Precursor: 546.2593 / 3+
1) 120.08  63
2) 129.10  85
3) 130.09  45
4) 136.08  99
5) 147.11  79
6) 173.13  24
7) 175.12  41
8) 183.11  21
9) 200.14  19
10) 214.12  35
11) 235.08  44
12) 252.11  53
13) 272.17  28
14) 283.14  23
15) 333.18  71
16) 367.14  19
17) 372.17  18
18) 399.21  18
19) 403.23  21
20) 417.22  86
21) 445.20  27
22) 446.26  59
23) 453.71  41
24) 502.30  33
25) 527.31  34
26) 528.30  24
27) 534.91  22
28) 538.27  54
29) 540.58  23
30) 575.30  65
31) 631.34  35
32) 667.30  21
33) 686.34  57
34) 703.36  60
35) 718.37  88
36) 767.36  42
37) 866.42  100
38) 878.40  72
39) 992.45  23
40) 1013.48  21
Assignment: NHDKEFYQEIGEK
Probability: 0.99
Modified residues: none | Precursor error: +1.9 ppm | Matched intensity: 53% | Bond coverage: 9 of 12 | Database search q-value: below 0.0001 | Precursor neutral mass: 1635.756 Da
Explained peaks:
1) 120.08  63 = imm(F)
2) 129.10  85 = y1-H2O
3) 130.09  45 = y1-NH3
4) 136.08  99 = imm(Y)
5) 147.11  79 = y1
6) 173.13  24 = unassigned
7) 175.12  41 = unassigned
8) 183.11  21 = unassigned
9) 200.14  19 = unassigned
10) 214.12  35 = unassigned
11) 235.08  44 = b2-NH3
12) 252.11  53 = b2
13) 272.17  28 = unassigned
14) 283.14  23 = unassigned
15) 333.18  71 = y3
16) 367.14  19 = b3
17) 372.17  18 = unassigned
18) 399.21  18 = unassigned
19) 403.23  21 = unassigned
20) 417.22  86 = unassigned
21) 445.20  27 = unassigned
22) 446.26  59 = y4
23) 453.71  41 = unassigned
24) 502.30  33 = unassigned
25) 527.31  34 = unassigned
26) 528.30  24 = unassigned
27) 534.91  22 = unassigned
28) 538.27  54 = unassigned
29) 540.58  23 = prec-NH3^3
30) 575.30  65 = y5
31) 631.34  35 = unassigned
32) 667.30  21 = unassigned
33) 686.34  57 = y6-NH3
34) 703.36  60 = y6
35) 718.37  88 = unassigned
36) 767.36  42 = unassigned
37) 866.42  100 = y7
38) 878.40  72 = unassigned
39) 992.45  23 = unassigned
40) 1013.48  21 = y8

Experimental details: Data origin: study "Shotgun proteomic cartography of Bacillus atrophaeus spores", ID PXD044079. Sample organism: Bacillus atrophaeus ATCC 9372. The proteins underwent trypsin digestion. Instrument used: Q Exactive HF.